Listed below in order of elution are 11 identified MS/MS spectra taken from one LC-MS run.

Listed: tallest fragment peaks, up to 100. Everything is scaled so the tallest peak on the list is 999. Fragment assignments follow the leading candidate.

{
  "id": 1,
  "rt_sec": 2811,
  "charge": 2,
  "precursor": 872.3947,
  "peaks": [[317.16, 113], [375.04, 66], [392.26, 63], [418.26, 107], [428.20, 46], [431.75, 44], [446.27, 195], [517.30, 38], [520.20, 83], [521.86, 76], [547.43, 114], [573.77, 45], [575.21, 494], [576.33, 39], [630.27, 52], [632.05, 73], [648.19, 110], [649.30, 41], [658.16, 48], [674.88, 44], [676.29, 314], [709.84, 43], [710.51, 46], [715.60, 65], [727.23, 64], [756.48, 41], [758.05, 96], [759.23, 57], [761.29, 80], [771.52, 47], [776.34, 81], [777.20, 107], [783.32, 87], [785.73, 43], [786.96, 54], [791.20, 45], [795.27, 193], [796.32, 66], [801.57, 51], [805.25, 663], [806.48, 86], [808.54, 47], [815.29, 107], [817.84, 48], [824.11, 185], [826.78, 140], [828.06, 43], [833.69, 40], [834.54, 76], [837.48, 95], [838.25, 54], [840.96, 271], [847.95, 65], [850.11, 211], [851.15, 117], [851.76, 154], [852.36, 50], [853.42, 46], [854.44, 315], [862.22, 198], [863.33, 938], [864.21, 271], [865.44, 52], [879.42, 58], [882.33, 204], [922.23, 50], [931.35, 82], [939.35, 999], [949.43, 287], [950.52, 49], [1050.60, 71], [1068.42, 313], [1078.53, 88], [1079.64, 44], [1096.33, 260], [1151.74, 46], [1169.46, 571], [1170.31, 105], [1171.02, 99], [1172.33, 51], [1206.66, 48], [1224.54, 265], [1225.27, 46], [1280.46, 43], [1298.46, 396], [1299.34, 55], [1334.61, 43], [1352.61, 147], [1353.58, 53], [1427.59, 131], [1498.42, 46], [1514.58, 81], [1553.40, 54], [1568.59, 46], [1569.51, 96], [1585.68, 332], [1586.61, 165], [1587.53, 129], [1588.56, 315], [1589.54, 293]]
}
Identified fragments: 939.35 y8; 863.33 precursor-H2O++; 805.25 b5; 1169.46 y10; 575.21 b3; 1298.46 y11; 676.29 b4; 1068.42 y9; 949.43 b7; 1224.54 b9; 1096.33 b8; 882.33 y7; 862.22 b6; 446.27 b2; 795.27 y6; 1352.61 b10; 1427.59 y12; 317.16 b1; 648.19 y5; 418.26 a2; 1170.31 y10 M+1; 1569.51 b12; 1078.53 b8-H2O; 520.20 y4; 931.35 b7-H2O; 375.04 y3-NH3; 796.32 y6 M+1; 392.26 y3; 1299.34 y11 M+1; 1353.58 b10 M+1; 630.27 y5-H2O; 950.52 b7 M+1; 428.20 b2-H2O; 1079.64 b8-H2O M+1; 1280.46 y11-H2O; 1334.61 b10-H2O; 649.30 y5 M+1; 576.33 b3 M+1
Interpretation: [+229.1629]-SEETEGSFQQC[+57.0215]GR
Est. probability: 0.99
PTMs: a TMT 6/10/11-plex tag on the N-terminus and carbamidomethylation on C11
Monoisotopic mass: 1742.7733 Da
Mass error: +0.9 ppm
Matched intensity: 58%
Organism: Paratrimastix pyriformis
Order not shown by the fragments: C11-G12

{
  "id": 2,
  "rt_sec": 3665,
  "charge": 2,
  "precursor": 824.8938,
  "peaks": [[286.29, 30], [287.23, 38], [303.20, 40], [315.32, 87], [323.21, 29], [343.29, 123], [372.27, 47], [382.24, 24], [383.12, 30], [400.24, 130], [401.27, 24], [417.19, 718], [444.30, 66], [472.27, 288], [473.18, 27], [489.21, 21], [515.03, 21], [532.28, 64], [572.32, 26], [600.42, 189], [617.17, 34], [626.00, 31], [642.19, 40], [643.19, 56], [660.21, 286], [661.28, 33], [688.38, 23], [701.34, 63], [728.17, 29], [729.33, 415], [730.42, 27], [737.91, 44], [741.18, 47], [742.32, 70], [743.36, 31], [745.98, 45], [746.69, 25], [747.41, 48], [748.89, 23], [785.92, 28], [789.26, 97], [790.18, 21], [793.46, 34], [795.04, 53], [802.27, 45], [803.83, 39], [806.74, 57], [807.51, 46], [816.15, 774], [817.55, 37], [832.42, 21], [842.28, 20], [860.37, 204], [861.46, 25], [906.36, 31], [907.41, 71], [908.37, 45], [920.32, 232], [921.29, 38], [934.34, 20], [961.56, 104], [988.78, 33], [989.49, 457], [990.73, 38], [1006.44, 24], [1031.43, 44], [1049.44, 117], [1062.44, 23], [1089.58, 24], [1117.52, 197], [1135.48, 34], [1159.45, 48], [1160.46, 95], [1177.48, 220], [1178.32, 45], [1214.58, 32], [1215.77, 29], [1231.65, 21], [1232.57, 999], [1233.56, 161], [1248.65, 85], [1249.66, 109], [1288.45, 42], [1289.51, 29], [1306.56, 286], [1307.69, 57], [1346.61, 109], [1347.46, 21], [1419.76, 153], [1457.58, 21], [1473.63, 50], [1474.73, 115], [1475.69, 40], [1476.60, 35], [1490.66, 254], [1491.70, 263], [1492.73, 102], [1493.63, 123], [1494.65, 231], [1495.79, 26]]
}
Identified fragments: 1232.57 b8; 816.15 precursor-H2O++; 417.19 y3; 989.49 b6; 729.33 b4; 472.27 b2; 1306.56 y10; 660.21 y5; 920.32 y7; 1177.48 y9; 860.37 b5; 1117.52 b7; 600.42 b3; 1233.56 b8 M+1; 400.24 y3-NH3; 343.29 b1; 1049.44 y8; 1474.73 b10; 1346.61 b9; 789.26 y6; 1160.46 y9-NH3; 315.32 a1; 444.30 a2; 532.28 y4; 701.34 a4; 1307.69 y10 M+1; 1159.45 y9-H2O; 1178.32 y9 M+1; 1031.43 y8-H2O; 1288.45 y10-H2O; 303.20 y2; 1475.69 b10 M+1; 921.29 y7 M+1; 661.28 y5 M+1; 1214.58 b8-H2O; 1215.77 b8-H2O M+1; 473.18 b2 M+1; 730.42 b4 M+1; 572.32 a3; 861.46 b5 M+1; 1089.58 a7; 401.27 y3-NH3 M+1; 1347.46 b9 M+1; 832.42 a5; 790.18 y6 M+1; 1457.58 b10-NH3
Interpretation: [+229.1629]-LEQEMEQDNQR
Est. probability: 0.99
PTMs: a TMT 6/10/11-plex tag on the N-terminus
Monoisotopic mass: 1647.7725 Da
Mass error: +0.3 ppm
Matched intensity: 70%
Organism: Paratrimastix pyriformis
Order not shown by the fragments: none

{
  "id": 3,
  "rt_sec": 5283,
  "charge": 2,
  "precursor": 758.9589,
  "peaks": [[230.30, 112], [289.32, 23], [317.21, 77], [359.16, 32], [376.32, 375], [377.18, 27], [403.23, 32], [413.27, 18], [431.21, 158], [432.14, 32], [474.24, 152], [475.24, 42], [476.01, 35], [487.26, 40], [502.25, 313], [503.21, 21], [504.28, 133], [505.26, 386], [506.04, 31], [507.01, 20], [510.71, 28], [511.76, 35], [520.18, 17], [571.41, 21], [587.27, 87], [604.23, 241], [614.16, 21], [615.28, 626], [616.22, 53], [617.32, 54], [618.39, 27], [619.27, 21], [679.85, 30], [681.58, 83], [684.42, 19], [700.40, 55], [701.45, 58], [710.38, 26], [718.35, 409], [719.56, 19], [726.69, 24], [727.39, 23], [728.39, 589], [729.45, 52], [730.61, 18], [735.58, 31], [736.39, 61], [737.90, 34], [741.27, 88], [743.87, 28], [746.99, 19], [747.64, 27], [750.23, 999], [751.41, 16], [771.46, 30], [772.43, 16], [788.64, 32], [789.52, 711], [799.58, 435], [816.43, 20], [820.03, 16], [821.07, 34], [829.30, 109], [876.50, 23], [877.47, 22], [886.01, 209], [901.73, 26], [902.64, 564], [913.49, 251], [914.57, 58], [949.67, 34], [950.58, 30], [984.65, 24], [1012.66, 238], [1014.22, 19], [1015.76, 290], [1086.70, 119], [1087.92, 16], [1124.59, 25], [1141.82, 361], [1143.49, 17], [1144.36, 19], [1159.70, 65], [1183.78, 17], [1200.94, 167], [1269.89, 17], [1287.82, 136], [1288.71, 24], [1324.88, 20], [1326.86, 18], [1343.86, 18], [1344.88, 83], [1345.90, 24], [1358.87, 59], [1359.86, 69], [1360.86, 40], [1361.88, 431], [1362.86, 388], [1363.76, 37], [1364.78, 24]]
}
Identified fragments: 750.23 precursor-H2O++; 789.52 y5; 615.28 b4; 728.39 b5; 902.64 y6; 799.58 b6; 718.35 y4; 505.26 y2; 376.32 y1; 1141.82 b9; 502.25 b3; 1015.76 y7; 913.49 b7; 604.23 y3; 1012.66 b8; 1200.94 y9; 431.21 b2; 474.24 a3; 1086.70 y8; 587.27 a4 or y3-NH3; 317.21 b1; 701.45 y4-NH3; 914.57 b7 M+1; 616.22 b4 M+1; 729.45 b5 M+1; 487.26 y2-H2O; 403.23 a2; 432.14 b2 M+1; 377.18 y1 M+1; 710.38 b5-H2O; 1124.59 b9-NH3; 984.65 a8; 289.32 a1; 503.21 b3 M+1
Interpretation: [+229.1629]-SNALLANVEK[+229.1629]
Est. probability: 0.99
PTMs: a TMT 6/10/11-plex tag on the N-terminus and a TMT 6/10/11-plex tag on K10
Monoisotopic mass: 1515.9026 Da
Mass error: +0.4 ppm
Matched intensity: 70%
Organism: Paratrimastix pyriformis
Order not shown by the fragments: none

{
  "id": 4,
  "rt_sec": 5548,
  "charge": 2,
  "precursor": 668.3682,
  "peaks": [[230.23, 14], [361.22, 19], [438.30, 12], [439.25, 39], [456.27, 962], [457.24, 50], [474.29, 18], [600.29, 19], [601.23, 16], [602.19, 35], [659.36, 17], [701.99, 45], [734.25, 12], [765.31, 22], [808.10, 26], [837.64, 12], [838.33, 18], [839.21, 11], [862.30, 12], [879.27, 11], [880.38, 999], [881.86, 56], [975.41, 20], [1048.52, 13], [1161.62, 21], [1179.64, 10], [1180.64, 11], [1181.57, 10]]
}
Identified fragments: 880.38 b5; 456.27 y4; 457.24 y4 M+1; 439.25 y4-NH3; 602.19 b3; 765.31 b4; 1161.62 b8; 1048.52 b7
Interpretation: [+229.1629]-MLQYDPALR
Est. probability: 0.99
PTMs: a TMT 6/10/11-plex tag on the N-terminus
Monoisotopic mass: 1334.7219 Da
Mass error: -0.1 ppm
Matched intensity: 85%
Organism: Paratrimastix pyriformis
Order not shown by the fragments: M1-Q3, P6-A7

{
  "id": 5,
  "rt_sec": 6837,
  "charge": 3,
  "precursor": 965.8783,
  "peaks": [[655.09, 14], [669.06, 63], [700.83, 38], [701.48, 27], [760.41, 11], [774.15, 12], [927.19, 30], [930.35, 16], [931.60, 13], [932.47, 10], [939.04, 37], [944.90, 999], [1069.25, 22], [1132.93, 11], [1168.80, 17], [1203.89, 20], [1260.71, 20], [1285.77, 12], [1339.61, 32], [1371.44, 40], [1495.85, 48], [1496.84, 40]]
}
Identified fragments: 1495.85 y13; 1496.84 y13 M+1; 700.83 b9++; 927.19 y14++; 1260.71 y21++; 760.41 b5
Interpretation: [+229.1629]-M[+15.9949]LAAQGLIK[+229.1629]PISVNSSQMIYTR
Est. probability: 0.90
PTMs: a TMT 6/10/11-plex tag on the N-terminus, oxidation on M1 and a TMT 6/10/11-plex tag on K9
Monoisotopic mass: 2894.6128 Da
Mass error: +0.1 ppm
Matched intensity: 12%
Organism: Paratrimastix pyriformis
Order not shown by the fragments: L2-Q5, G6-I8, P10-R22

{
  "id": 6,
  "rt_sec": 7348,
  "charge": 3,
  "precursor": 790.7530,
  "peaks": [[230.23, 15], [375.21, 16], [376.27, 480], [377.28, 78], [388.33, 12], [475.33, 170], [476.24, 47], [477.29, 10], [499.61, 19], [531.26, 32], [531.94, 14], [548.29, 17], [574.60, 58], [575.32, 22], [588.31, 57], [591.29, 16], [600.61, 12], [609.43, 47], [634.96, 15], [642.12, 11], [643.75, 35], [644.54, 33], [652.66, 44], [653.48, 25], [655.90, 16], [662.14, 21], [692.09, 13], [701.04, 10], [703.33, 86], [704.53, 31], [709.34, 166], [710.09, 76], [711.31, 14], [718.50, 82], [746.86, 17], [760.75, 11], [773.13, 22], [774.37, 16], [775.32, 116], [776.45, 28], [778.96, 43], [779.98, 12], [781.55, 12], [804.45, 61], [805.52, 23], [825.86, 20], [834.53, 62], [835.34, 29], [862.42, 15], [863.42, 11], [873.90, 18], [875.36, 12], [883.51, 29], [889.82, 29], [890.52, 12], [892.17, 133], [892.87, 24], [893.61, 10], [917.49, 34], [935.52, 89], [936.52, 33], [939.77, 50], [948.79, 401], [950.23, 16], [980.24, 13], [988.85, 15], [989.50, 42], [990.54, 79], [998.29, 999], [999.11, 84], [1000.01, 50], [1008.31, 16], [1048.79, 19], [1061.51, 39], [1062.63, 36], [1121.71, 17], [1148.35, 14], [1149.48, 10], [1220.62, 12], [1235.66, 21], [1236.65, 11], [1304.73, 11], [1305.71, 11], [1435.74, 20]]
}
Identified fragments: 998.29 b18++; 376.27 y1; 948.79 b17++; 475.33 y2; 709.34 b13-H2O++; 892.17 b16++; 775.32 b6; 935.52 y6; 703.33 y4; 718.50 b13++; 990.54 b8; 377.28 y1 M+1; 804.45 y5; 588.31 y3; 609.43 b11-H2O++; 476.24 y2 M+1; 1061.51 b9; 917.49 y6-H2O; 936.52 y6 M+1; 531.26 b9++; 776.45 b6 M+1; 805.52 y5 M+1; 1235.66 b11; 1435.74 b13; 1236.65 b11 M+1
Interpretation: [+229.1629]-GSGC[+57.0215]AISQASSSLMTDLVK[+229.1629]
Est. probability: 0.99
PTMs: a TMT 6/10/11-plex tag on the N-terminus, carbamidomethylation on C4 and a TMT 6/10/11-plex tag on K19
Monoisotopic mass: 2369.2336 Da
Mass error: +1.5 ppm
Matched intensity: 71%
Organism: Paratrimastix pyriformis
Order not shown by the fragments: G1-I6, S7-Q8, S12-L13

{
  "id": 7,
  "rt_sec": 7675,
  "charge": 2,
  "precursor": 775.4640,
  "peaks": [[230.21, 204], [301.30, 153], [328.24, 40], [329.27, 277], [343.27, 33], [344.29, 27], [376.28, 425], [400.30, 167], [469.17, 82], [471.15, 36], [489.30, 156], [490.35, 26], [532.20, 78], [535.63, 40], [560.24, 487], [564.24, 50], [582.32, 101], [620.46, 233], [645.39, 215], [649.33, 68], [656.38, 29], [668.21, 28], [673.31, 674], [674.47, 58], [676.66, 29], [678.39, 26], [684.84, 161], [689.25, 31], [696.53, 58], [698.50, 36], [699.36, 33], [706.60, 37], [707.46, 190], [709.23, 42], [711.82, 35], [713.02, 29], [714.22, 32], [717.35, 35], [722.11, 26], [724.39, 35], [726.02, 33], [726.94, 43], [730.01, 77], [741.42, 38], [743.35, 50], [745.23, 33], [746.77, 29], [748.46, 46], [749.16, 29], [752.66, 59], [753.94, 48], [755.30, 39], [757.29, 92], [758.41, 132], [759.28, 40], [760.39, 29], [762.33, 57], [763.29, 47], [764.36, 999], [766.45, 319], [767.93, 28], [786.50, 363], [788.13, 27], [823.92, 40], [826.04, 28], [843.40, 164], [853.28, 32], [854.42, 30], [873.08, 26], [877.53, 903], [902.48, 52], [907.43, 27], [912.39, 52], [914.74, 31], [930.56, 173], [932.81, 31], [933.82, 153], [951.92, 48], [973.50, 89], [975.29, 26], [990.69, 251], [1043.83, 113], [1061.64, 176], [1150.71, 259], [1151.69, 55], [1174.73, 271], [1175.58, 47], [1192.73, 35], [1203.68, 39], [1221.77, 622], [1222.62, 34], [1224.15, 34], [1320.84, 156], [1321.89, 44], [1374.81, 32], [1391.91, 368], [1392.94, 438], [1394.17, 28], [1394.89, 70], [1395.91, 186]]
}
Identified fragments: 764.36 y5; 877.53 y6; 673.31 b4; 1221.77 y9; 560.24 b3; 376.28 y1; 786.50 b5; 766.45 precursor-H2O++; 329.27 b1; 1174.73 b9; 1150.71 y8; 990.69 y7; 620.46 y3; 645.39 a4; 707.46 y4; 1061.64 b8; 930.56 b7; 400.30 b2; 843.40 b6; 489.30 y2; 301.30 a1; 674.47 b4 M+1; 1151.69 y8 M+1; 1175.58 b9 M+1; 1203.68 y9-H2O; 1222.62 y9 M+1; 490.35 y2 M+1
Interpretation: [+229.1629]-VAC[+57.0215]IIGSMIK[+229.1629]
Est. probability: 0.99
PTMs: a TMT 6/10/11-plex tag on the N-terminus, carbamidomethylation on C3 and a TMT 6/10/11-plex tag on K10
Monoisotopic mass: 1548.9137 Da
Mass error: -0.2 ppm
Matched intensity: 63%
Organism: Paratrimastix pyriformis
Order not shown by the fragments: none

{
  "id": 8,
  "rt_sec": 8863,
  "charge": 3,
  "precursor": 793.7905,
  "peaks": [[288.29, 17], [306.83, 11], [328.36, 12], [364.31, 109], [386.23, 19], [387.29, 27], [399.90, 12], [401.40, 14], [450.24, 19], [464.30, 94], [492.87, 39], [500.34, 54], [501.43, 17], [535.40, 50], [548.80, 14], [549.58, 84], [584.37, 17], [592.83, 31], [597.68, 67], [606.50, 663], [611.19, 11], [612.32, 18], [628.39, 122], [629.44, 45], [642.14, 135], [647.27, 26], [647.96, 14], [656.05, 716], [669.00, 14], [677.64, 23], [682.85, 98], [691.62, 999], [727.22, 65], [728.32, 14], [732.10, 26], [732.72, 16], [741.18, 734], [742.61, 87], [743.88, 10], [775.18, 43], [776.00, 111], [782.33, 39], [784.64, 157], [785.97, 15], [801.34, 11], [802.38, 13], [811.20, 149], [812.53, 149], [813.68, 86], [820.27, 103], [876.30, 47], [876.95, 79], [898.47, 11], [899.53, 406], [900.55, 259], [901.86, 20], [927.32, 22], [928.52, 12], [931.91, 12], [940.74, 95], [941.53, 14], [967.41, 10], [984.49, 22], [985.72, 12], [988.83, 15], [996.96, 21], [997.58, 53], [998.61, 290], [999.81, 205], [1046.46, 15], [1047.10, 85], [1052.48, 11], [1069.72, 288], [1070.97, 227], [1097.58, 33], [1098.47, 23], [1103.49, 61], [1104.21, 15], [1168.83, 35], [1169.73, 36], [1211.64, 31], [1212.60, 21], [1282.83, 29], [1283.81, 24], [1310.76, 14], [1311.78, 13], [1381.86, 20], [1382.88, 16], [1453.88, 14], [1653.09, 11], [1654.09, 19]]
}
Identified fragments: 691.62 b11++; 741.18 b12++; 656.05 b10++; 606.50 b9++; 899.53 y8; 998.61 y9; 1069.72 y10; 900.55 y8 M+1; 999.81 y9 M+1; 784.64 b13++; 811.20 b14-H2O++; 812.53 y7; 642.14 y12++; 628.39 y5; 364.31 b4++; 820.27 b14++; 682.85 b11-NH3++ or b11-H2O++; 940.74 b16++; 464.30 b6++; 813.68 y7 M+1; 549.58 b8++; 876.95 b15++; 500.34 y4; 535.40 y10++; 629.44 y5 M+1; 492.87 b7++; 1168.83 y11; 1097.58 b8; 1211.64 b9; 1282.83 y12; 387.29 y3; 732.10 b12-H2O++; 1283.81 y12 M+1; 1098.47 b8 M+1; 984.49 b7; 927.32 b6; 996.96 b17++; 1212.60 b9 M+1; 501.43 y4 M+1; 928.52 b6 M+1
Interpretation: [+229.1629]-RPEDAEGLNVAVSALQIVLR
Est. probability: 0.99
PTMs: a TMT 6/10/11-plex tag on the N-terminus
Monoisotopic mass: 2378.3484 Da
Mass error: +0.5 ppm
Matched intensity: 81%
Organism: Paratrimastix pyriformis
Order not shown by the fragments: R1-D4, A5-E6, V18-R20

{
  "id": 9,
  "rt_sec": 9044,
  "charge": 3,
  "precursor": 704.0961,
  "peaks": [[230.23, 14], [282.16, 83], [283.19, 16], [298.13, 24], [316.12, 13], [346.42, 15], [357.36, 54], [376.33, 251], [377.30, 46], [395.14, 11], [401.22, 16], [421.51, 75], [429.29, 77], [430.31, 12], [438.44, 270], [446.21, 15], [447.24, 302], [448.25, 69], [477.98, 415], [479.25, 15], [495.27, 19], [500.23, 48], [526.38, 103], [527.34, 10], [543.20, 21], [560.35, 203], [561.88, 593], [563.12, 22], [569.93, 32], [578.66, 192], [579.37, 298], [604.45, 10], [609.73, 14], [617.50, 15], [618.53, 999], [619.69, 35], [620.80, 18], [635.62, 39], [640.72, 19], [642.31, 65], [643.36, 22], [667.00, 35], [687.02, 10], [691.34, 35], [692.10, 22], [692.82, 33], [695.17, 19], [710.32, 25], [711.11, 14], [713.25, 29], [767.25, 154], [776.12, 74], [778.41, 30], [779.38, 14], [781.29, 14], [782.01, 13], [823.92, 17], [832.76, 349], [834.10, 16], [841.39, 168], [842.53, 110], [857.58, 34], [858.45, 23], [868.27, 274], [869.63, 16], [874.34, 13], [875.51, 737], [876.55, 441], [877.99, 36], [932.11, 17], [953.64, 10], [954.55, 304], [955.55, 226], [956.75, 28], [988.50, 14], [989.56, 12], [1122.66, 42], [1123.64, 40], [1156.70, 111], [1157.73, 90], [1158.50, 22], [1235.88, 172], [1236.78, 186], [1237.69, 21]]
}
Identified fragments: 618.53 b10++; 875.51 y6; 561.88 b9++; 876.55 y6 M+1; 477.98 b7++; 832.76 b14++; 954.55 b7; 447.24 y2; 868.27 b15++; 438.44 y6++; 376.33 y1; 955.55 b7 M+1; 560.35 y3; 578.66 y9++; 1235.88 b10; 841.39 b6; 1156.70 y9; 842.53 b6 M+1; 526.38 b8++; 1157.73 y9 M+1; 429.29 y2-H2O; 448.25 y2 M+1; 642.31 b4; 377.30 y1 M+1; 1122.66 b9; 635.62 y10++; 691.34 y4; 667.00 b11++; 857.58 y6-H2O; 569.93 y9-H2O++; 778.41 y5; 710.32 b12++; 643.36 b4 M+1; 543.20 b3; 779.38 y5 M+1
Interpretation: [+229.1629]-AELVAQLPALPSMLAK[+229.1629]
Est. probability: 0.99
PTMs: a TMT 6/10/11-plex tag on the N-terminus and a TMT 6/10/11-plex tag on K16
Monoisotopic mass: 2109.2637 Da
Mass error: +1.3 ppm
Matched intensity: 80%
Organism: Paratrimastix pyriformis
Order not shown by the fragments: A1-L3, A5-Q6

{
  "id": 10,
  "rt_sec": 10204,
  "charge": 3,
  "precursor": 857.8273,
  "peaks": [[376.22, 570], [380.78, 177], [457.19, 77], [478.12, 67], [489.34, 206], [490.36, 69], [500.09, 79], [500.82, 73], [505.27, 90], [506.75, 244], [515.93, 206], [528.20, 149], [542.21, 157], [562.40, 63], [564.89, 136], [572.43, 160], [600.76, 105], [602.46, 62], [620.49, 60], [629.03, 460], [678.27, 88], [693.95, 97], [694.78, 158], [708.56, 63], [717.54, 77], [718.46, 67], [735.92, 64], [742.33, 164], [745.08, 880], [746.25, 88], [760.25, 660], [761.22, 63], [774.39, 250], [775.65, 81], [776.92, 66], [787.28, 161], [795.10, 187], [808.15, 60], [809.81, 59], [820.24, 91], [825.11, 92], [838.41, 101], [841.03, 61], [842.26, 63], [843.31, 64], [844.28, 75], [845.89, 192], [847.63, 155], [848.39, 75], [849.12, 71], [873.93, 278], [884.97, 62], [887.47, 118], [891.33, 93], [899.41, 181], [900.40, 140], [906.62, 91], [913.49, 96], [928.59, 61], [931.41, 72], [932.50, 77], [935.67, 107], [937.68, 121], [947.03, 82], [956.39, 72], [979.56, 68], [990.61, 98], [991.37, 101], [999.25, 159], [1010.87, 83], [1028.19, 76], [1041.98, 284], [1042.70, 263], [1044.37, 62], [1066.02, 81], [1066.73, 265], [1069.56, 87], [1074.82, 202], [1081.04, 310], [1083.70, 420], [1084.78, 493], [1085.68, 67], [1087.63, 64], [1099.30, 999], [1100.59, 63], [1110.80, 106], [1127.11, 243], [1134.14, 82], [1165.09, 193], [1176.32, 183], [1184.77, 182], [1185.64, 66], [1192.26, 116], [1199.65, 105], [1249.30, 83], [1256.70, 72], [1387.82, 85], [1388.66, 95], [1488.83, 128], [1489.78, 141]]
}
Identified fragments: 745.08 b13++; 376.22 y1; 629.03 b11++; 1083.70 y8; 1041.98 b19++; 774.39 y5; 489.34 y2; 1184.77 y9; 899.41 b16++; 787.28 y13++ or b6; 1489.78 b13 M+1; 1488.83 b13; 887.47 y6; 1199.65 b10; 1387.82 b12; 717.54 y4; 1256.70 b11; 490.36 y2 M+1; 1185.64 y9 M+1; 735.92 b13-H2O++; 1087.63 y19++; 1100.59 a9; 602.46 y3
Interpretation: [+229.1629]-APFGANLVEAGMTPVIGDLLK[+229.1629]
Est. probability: 0.99
PTMs: a TMT 6/10/11-plex tag on the N-terminus and a TMT 6/10/11-plex tag on K21
Monoisotopic mass: 2570.4548 Da
Mass error: +2.1 ppm
Matched intensity: 31%
Organism: Paratrimastix pyriformis
Order not shown by the fragments: A1-P2, F3-A10, P14-V15

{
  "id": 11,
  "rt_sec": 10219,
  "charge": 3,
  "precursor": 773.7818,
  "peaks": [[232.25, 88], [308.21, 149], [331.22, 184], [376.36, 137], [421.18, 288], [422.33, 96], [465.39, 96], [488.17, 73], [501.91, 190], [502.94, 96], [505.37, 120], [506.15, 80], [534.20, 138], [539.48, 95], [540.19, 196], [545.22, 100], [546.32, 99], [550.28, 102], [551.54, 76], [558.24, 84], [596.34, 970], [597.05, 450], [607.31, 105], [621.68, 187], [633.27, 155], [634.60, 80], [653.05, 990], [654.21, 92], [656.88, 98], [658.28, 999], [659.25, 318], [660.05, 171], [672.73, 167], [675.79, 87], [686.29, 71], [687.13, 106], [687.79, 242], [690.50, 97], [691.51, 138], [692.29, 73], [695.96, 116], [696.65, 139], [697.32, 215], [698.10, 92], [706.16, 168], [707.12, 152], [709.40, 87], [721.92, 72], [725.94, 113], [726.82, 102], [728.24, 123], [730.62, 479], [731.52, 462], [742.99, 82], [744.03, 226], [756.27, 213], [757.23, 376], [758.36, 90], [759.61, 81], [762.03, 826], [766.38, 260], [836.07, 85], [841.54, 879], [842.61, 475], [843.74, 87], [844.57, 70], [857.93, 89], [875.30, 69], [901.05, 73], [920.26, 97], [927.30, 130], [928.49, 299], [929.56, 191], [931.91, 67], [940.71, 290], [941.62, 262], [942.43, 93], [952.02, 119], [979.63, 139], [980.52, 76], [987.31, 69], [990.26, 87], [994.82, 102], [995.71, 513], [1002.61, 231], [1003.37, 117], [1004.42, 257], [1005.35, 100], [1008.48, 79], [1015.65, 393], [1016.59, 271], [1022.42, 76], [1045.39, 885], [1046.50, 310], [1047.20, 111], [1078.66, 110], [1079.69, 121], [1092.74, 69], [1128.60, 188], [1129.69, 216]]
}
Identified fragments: 658.28 b4; 653.05 b10++; 596.34 b9++; 841.54 y7; 842.61 y7 M+1; 1015.65 y9; 659.25 b4 M+1; 928.49 y8; 1016.59 y9 M+1; 929.56 y8 M+1; 1128.60 y10; 621.68 y11++; 331.22 y3; 696.65 b11++; 1078.66 b8; 545.22 b3; 232.25 y2; 558.24 y5
Interpretation: [+229.1629]-EGEIIPPLILSSPWNIVGR
Est. probability: 0.99
PTMs: a TMT 6/10/11-plex tag on the N-terminus
Monoisotopic mass: 2318.3201 Da
Mass error: +1.5 ppm
Matched intensity: 34%
Organism: Paratrimastix pyriformis
Order not shown by the fragments: E1-E3, I5-L8, P13-W14, N15-I16, G18-R19

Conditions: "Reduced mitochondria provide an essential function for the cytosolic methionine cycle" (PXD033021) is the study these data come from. Sample origin: Paratrimastix pyriformis. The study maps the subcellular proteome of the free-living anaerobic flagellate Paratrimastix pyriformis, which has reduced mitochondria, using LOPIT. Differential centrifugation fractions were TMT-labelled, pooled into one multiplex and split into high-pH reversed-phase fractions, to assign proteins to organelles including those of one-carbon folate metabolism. Sample conditions: material: cells; tmt channels: differential centrifugation subcellular fractions (LOPIT). The protease here was trypsin. How were the spectra acquired? On Orbitrap Fusion, using CID. Fragment masses are of low resolution, good to about 0.5 m/z.